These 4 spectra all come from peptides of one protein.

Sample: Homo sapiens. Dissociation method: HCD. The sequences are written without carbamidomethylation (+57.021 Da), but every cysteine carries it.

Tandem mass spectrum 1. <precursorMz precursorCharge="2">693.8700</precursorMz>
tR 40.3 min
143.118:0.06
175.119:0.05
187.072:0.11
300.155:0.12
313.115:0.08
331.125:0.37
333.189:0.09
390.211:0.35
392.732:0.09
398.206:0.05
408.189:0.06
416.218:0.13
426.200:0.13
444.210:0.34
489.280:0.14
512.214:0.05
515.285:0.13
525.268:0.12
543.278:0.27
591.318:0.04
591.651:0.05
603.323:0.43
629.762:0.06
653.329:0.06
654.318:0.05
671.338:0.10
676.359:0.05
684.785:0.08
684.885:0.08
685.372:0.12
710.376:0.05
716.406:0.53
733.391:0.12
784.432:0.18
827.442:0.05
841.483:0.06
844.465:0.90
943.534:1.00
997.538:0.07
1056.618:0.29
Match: GSGEIVQLNVGGTR
Certainty: very strong, 99%
Peaks accounted for:
143.118:0.06 (none)
175.119:0.05 (y1)
187.072:0.11 (int GE)
300.155:0.12 (int GEI)
313.115:0.08 (b4-18)
331.125:0.37 (b4)
333.189:0.09 (y3)
390.211:0.35 (y4)
392.732:0.09 (none)
398.206:0.05 (none)
408.189:0.06 (none)
416.218:0.13 (a5)
426.200:0.13 (b5-18)
444.210:0.34 (b5)
489.280:0.14 (y5)
512.214:0.05 (none)
515.285:0.13 (a6)
525.268:0.12 (b6-18)
543.278:0.27 (b6)
591.318:0.04 (none)
591.651:0.05 (none)
603.323:0.43 (y6)
629.762:0.06 (none)
653.329:0.06 (b7-18)
654.318:0.05 (b7-17)
671.338:0.10 (b7)
676.359:0.05 (none)
684.785:0.08 (none)
684.885:0.08 (none)
685.372:0.12 (none)
710.376:0.05 (none)
716.406:0.53 (y7)
733.391:0.12 (none)
784.432:0.18 (none)
827.442:0.05 (y8-17)
841.483:0.06 (none)
844.465:0.90 (y8)
943.534:1.00 (y9)
997.538:0.07 (b10)
1056.618:0.29 (y10)

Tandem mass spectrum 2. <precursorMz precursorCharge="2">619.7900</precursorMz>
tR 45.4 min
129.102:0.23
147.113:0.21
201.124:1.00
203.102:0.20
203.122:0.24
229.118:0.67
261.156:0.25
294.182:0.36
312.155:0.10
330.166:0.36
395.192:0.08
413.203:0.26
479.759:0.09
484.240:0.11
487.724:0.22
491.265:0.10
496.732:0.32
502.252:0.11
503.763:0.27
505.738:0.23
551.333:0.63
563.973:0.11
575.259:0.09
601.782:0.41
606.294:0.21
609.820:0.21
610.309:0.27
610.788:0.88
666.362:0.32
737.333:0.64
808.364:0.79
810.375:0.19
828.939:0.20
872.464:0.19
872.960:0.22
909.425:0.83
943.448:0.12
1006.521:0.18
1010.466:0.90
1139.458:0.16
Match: DLTTAMDMVNK
Certainty: very strong, 99%
Peaks accounted for:
129.102:0.23 (y1-18)
147.113:0.21 (y1)
201.124:1.00 (a2)
203.102:0.20 (int TT)
203.122:0.24 (none)
229.118:0.67 (b2)
261.156:0.25 (y2)
294.182:0.36 (none)
312.155:0.10 (b3-18)
330.166:0.36 (b3)
395.192:0.08 (none)
413.203:0.26 (b4-18)
479.759:0.09 (none)
484.240:0.11 (b5-18)
487.724:0.22 (none)
491.265:0.10 (y4)
496.732:0.32 (y9-18^2)
502.252:0.11 (b5)
503.763:0.27 (none)
505.738:0.23 (y9^2)
551.333:0.63 (none)
563.973:0.11 (none)
575.259:0.09 (none)
601.782:0.41 (none)
606.294:0.21 (y5)
609.820:0.21 (none)
610.309:0.27 (none)
610.788:0.88 (parent-18^2)
666.362:0.32 (none)
737.333:0.64 (y6)
808.364:0.79 (y7)
810.375:0.19 (none)
828.939:0.20 (none)
872.464:0.19 (none)
872.960:0.22 (none)
909.425:0.83 (y8)
943.448:0.12 (none)
1006.521:0.18 (none)
1010.466:0.90 (y9)
1139.458:0.16 (none)

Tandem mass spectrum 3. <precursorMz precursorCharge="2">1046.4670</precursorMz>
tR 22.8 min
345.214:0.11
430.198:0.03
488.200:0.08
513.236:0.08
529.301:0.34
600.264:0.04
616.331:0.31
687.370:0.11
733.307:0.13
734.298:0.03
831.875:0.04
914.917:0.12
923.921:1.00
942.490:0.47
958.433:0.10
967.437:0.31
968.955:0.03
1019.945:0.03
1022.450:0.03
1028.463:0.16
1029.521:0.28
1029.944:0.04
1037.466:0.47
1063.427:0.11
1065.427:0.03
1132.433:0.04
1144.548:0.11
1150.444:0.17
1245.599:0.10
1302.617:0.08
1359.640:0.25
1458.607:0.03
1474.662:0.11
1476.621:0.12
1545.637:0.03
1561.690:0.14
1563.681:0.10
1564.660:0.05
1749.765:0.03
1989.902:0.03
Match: ASSPSTSDGGTDSPGTASPSPTK
Certainty: very strong, 99%
Peaks accounted for:
345.214:0.11 (y3)
430.198:0.03 (b5)
488.200:0.08 (int PSTSD)
513.236:0.08 (b6-18)
529.301:0.34 (y5)
600.264:0.04 (b7-18)
616.331:0.31 (y6)
687.370:0.11 (y7)
733.307:0.13 (b8)
734.298:0.03 (none)
831.875:0.04 (y18^2)
914.917:0.12 (y20-18^2)
923.921:1.00 (y20^2)
942.490:0.47 (y10)
958.433:0.10 (y21-18^2)
967.437:0.31 (y21^2)
968.955:0.03 (none)
1019.945:0.03 (none)
1022.450:0.03 (none)
1028.463:0.16 (none)
1029.521:0.28 (y11)
1029.944:0.04 (none)
1037.466:0.47 (parent-18^2)
1063.427:0.11 (b12)
1065.427:0.03 (none)
1132.433:0.04 (b13-18)
1144.548:0.11 (y12)
1150.444:0.17 (b13)
1245.599:0.10 (y13)
1302.617:0.08 (y14)
1359.640:0.25 (y15)
1458.607:0.03 (b17-18)
1474.662:0.11 (y16)
1476.621:0.12 (b17)
1545.637:0.03 (b18-18)
1561.690:0.14 (y17)
1563.681:0.10 (none)
1564.660:0.05 (none)
1749.765:0.03 (y19)
1989.902:0.03 (none)

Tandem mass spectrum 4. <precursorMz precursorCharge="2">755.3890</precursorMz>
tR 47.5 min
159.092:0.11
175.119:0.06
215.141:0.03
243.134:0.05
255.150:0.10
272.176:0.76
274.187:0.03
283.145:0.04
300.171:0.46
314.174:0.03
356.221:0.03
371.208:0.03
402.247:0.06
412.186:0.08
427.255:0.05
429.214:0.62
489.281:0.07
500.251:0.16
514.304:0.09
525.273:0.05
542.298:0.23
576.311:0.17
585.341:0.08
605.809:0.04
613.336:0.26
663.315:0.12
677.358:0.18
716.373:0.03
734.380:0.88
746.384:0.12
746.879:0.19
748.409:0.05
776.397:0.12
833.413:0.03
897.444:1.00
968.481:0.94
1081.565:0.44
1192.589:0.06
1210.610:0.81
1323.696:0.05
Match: WIEIAYGTSSGAVR
Certainty: very strong, 99%
Peaks accounted for:
159.092:0.11 (W immonium)
175.119:0.06 (y1)
215.141:0.03 (int IE-28)
243.134:0.05 (int IE)
255.150:0.10 (none)
272.176:0.76 (a2)
274.187:0.03 (y2)
283.145:0.04 (none)
300.171:0.46 (b2)
314.174:0.03 (int EIA)
356.221:0.03 (int IEI)
371.208:0.03 (none)
402.247:0.06 (y4)
412.186:0.08 (none)
427.255:0.05 (int IEIA)
429.214:0.62 (b3)
489.281:0.07 (y5)
500.251:0.16 (none)
514.304:0.09 (a4)
525.273:0.05 (none)
542.298:0.23 (b4)
576.311:0.17 (y6)
585.341:0.08 (a5)
605.809:0.04 (y12^2)
613.336:0.26 (b5)
663.315:0.12 (none)
677.358:0.18 (y7)
716.373:0.03 (y8-18)
734.380:0.88 (y8)
746.384:0.12 (parent-18^2)
746.879:0.19 (parent-17^2)
748.409:0.05 (a6)
776.397:0.12 (b6)
833.413:0.03 (b7)
897.444:1.00 (y9)
968.481:0.94 (y10)
1081.565:0.44 (y11)
1192.589:0.06 (y12-18)
1210.610:0.81 (y12)
1323.696:0.05 (y13)

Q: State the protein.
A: BTB/POZ domain-containing protein KCTD3 (KCTD3, Q9Y597).

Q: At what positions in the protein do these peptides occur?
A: GSGEIVQLNVGGTR (15-28), WIEIAYGTSSGAVR (385-398), DLTTAMDMVNK (568-578), ASSPSTSDGGTDSPGTASPSPTK (774-796).

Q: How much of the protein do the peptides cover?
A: They cover 62 of 815 residues (8%).